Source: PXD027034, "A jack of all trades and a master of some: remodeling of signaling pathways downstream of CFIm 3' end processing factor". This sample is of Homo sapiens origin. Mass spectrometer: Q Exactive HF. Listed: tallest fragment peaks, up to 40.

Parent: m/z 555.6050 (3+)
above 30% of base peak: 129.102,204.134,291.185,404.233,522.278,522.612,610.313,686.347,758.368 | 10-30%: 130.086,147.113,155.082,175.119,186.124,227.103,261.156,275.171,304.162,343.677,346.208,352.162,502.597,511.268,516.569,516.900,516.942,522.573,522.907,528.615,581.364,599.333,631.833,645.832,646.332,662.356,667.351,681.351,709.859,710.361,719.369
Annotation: no ion series assigned
Shortlist: unidentified